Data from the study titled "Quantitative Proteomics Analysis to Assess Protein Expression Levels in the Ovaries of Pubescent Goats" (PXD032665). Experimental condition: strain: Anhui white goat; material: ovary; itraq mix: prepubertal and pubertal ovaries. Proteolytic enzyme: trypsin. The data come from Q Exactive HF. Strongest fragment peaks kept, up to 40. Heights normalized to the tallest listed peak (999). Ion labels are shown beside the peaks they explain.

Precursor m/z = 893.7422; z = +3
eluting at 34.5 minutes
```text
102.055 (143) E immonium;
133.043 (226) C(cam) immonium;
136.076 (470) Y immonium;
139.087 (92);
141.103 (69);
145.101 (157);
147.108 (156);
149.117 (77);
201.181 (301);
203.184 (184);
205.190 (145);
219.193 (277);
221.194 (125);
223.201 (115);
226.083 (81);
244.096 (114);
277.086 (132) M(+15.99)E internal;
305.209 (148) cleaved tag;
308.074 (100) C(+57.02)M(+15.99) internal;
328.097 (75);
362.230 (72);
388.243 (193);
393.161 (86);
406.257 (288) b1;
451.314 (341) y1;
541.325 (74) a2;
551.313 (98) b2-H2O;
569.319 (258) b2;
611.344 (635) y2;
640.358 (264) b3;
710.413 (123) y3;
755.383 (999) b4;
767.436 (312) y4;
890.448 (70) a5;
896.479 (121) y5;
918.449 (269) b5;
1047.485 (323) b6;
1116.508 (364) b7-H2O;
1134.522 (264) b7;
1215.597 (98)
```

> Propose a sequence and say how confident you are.
(+304.21)-TYADYESVNEC(+57.02)M(+15.99)EGVC(+57.02)K(+304.21)
Probability correct: 99%

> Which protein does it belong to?
Enhancer of rudimentary homolog (A0A8C2R2J7), residues 18 to 34; the same sequence is also encoded elsewhere (other genes: 5).